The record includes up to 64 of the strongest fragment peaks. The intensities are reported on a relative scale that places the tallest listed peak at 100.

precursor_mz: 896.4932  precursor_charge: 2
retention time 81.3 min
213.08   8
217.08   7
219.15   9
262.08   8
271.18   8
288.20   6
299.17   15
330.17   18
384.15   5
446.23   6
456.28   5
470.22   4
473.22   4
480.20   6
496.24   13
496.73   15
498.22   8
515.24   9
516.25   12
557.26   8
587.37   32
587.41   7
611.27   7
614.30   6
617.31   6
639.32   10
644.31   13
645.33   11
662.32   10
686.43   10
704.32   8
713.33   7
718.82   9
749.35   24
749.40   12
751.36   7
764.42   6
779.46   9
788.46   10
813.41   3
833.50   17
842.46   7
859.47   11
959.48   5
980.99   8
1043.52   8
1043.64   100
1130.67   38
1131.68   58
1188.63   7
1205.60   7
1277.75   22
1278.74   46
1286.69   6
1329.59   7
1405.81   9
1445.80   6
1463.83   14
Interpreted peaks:
y2 +LR 288.20
y4 +WL 587.37
y5 +V 686.43
y6 +F 833.50
y8 +PI 1043.64
y9 +S 1130.67
y10 +F 1277.75
y11 +Q 1405.81
y13^2 +LG 788.46
b2 +SE 217.08
b3 +L 330.17
b5 +GQ 515.24
b6 +F 662.32
b7 +S 749.35
b9 +PI 959.48
b11 +FV 1205.60
y2-NH3 271.18
y12-NH3 1445.80
y13-H2O^2 779.46
b5-NH3 498.22
b6-H2O 644.31
internal-LGQ 299.17
Interpretation: SELGQFSPIFVWLLR
Chance of being right: 0.99
PTMs: none; Bond coverage: 10 of 14; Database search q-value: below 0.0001; Precursor neutral mass: 1790.972 Da; Residues the ladder does not order: S1-E2, P8-I9, W12-L13, L14-R15

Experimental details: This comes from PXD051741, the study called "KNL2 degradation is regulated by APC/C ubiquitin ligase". This sample is of Arabidopsis thaliana origin. Experimental condition: extract: IgG bead affinity purification, in-gel tryptic digest. enzyme=trypsin. Note that the instrument was maXis.